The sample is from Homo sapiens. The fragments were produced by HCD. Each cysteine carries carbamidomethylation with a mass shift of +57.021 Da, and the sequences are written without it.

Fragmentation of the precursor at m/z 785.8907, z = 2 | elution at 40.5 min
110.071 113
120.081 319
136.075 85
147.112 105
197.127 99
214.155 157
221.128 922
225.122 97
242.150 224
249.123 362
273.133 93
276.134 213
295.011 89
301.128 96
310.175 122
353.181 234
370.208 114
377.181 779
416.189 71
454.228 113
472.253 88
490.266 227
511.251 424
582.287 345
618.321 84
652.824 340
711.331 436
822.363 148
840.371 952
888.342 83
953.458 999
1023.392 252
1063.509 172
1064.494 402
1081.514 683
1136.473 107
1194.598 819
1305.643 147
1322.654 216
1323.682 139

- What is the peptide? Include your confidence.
  TFQLQIEEAGGSYK
Posterior probability: 99%

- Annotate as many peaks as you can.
  * 147.112 = y1 +K
* 310.175 = y2 +Y
* 454.228 = y4 +GS
* 511.251 = y5 +G
* 582.287 = y6 +A
* 711.331 = y7 +E
* 840.371 = y8 +E
* 953.458 = y9 +I
* 1081.514 = y10 +Q
* 1194.598 = y11 +L
* 1322.654 = y12 +Q
* 249.123 = b2 +TF
* 377.181 = b3 +Q
* 490.266 = b4 +L
* 618.321 = b5 +Q
* 822.363 = y8-H2O
* 1063.509 = y10-H2O
* 1064.494 = y10-NH3
* 652.824 = y12-H2O++
* 472.253 = b4-H2O
* 221.128 = a2
* 214.155 = internal-QL-CO
* 242.150 = internal-QL
* 276.134 = internal-FQ
* 370.208 = internal-QLQ
* 120.081 = immonium F
* 136.075 = immonium Y

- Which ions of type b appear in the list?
  b2, b3, b4 and b5.

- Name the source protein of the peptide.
  Grainyhead-like protein 1 homolog (GRHL1, Q9NZI5), residues 599 to 612.

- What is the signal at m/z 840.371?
  m/z 840.371 is labelled y8, which refers to the last 8 residues (EEAGGSYK), charge 1+.

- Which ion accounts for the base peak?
  It is y9 at m/z 953.458: the last 9 residues (IEEAGGSYK), charge 1+.